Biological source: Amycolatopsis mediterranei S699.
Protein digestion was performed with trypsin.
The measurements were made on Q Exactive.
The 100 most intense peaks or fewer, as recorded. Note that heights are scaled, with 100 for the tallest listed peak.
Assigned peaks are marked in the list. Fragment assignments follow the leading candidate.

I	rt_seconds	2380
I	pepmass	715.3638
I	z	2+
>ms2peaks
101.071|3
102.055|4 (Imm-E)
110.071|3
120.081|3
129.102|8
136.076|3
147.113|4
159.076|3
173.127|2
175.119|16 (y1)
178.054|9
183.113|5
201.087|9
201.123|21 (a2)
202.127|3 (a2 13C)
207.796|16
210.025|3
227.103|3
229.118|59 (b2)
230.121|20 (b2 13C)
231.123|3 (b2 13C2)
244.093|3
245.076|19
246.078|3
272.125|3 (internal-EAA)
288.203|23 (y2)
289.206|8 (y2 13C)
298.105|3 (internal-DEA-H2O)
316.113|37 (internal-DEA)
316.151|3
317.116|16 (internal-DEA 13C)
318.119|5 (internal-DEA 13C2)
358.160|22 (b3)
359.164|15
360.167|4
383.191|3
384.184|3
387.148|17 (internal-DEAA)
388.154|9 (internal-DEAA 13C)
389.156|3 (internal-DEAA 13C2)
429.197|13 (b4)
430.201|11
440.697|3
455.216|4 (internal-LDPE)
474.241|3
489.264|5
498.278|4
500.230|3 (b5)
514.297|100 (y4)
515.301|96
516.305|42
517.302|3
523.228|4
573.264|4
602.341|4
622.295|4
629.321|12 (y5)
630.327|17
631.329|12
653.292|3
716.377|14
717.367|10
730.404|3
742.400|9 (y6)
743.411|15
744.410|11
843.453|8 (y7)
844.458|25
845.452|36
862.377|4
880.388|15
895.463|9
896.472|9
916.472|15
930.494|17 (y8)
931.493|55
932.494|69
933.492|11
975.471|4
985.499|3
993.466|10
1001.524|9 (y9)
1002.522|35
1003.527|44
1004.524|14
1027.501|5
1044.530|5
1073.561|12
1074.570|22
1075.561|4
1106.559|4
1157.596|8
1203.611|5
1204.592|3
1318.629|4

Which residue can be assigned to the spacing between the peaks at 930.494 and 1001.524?
The spacing of 71.030 matches alanine (A), whose residue mass is 71.037.

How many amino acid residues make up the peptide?
13 residues long.

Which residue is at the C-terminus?
R, arginine.

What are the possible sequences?
LDEAASTLDPELR (99%)

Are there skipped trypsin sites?
None present.

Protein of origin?
NADH dehydrogenase (RAM_42040, A0A9R0UDH5), residues 153 to 165.

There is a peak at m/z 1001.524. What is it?
The signal at m/z 1001.524 is annotated y9: the last 9 residues (ASTLDPELR), charge 1+.